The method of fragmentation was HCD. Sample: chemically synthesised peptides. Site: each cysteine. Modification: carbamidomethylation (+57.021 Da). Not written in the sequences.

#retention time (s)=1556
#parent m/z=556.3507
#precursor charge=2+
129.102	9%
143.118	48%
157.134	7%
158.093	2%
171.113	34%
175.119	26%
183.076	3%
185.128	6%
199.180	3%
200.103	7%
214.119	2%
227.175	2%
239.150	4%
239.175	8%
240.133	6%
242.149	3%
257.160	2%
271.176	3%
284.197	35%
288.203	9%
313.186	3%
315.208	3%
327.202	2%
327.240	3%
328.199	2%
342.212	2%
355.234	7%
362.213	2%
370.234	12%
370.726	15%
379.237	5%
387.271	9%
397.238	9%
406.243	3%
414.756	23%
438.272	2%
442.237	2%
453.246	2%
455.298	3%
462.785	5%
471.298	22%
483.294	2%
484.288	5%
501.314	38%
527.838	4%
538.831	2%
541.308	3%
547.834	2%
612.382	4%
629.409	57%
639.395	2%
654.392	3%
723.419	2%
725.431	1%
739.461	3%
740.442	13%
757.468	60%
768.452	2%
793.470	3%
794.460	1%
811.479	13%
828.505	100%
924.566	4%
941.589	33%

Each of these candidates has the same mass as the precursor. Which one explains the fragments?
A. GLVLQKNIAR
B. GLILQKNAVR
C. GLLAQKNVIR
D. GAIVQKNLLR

C - GLLAQKNVIR.

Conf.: 99%
What each peak is: 143.118 [a2], 157.134 [internal LA-CO], 158.093 [y1-NH3], 171.113 [b2], 175.119 [y1], 185.128 [internal LA], 199.180 [internal LL-CO], 200.103 [internal AQ], 214.119 [internal NV], 227.175 [internal LL], 257.160 [internal QK], 271.176 [y2-NH3], 284.197 [b3], 288.203 [y2], 313.186 [internal LAQ], 315.208 [y5++], 327.202 [internal NVI], 327.240 [a4], 328.199 [internal AQK], 342.212 [internal KNV], 355.234 [b4], 370.726 [y6-NH3++], 379.237 [y6++], 387.271 [y3], 406.243 [y7-NH3++], 414.756 [y7++], 442.237 [internal AQKN], 455.298 [a5], 462.785 [y8-NH3++], 471.298 [y8++], 483.294 [b5], 484.288 [y4-NH3], 501.314 [y4], 527.838 [y9++], 547.834 [prec-NH3++], 612.382 [y5-NH3], 629.409 [y5], 725.431 [b7], 740.442 [y6-NH3], 757.468 [y6], 811.479 [y7-NH3], 828.505 [y7], 924.566 [y8-NH3], 941.589 [y8]